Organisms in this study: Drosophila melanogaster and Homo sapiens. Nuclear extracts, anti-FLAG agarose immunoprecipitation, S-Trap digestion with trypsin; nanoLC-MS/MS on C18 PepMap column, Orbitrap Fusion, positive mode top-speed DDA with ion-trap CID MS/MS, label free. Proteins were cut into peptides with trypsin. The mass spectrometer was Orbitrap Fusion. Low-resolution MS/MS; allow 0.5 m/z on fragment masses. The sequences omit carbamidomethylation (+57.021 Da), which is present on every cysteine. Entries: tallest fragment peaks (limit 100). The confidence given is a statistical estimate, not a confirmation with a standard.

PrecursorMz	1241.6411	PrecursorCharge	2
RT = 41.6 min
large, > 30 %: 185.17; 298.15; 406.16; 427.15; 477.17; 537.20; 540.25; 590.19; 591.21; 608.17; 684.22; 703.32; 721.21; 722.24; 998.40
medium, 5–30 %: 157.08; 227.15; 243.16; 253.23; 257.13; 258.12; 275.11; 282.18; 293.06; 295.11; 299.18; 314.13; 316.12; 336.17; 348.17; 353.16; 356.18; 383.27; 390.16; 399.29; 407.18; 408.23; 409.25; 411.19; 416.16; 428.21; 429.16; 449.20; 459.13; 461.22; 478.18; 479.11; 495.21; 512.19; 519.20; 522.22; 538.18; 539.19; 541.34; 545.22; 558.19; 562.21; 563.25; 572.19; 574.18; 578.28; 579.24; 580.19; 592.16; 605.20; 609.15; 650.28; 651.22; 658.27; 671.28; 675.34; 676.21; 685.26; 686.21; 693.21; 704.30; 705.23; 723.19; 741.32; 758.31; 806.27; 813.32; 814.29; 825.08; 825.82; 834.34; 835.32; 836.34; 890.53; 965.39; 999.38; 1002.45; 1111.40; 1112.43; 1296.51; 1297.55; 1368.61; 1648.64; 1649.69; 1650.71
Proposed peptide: LAIIEYMPALAGQLGQEFFDQK - high
Calculated monoisotopic mass: 2481.2614 Da | Intensity explained: 40% | Cleavages seen: 15 of 21 | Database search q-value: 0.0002 | From protein: Serine/threonine-protein phosphatase PP2A 65 kDa regulatory subunit (Pp2A-29B, P36179) | Organism: Drosophila melanogaster | Observed mass: 2481.268 Da | Residues the ladder does not order: L1-A2, P8-A9, L10-A11, G12-Q13, G15-Q16, Q21-K22
Ions assigned:
275.11: y2
390.16: y3
537.20: y4
684.22: y5
813.32: y6
998.40: y8
1111.40: y9
1296.51: y11
1648.64: y15
825.08: y15++
890.53: y16++
185.17: b2
298.15: b3
411.19: b4
540.25: b5
703.32: b6
834.34: b7
1002.45: b9
257.13: y2-H2O
258.12: y2-NH3
519.20: y4-H2O
522.22: b5-H2O
157.08: a2
383.27: a4
512.19: a5
675.34: a6
806.27: a7
541.34: b5 13C
704.30: b6 13C
814.29: y6 13C
835.32: b7 13C
999.38: y8 13C
1112.43: y9 13C
1297.55: y11 13C
1649.69: y15 13C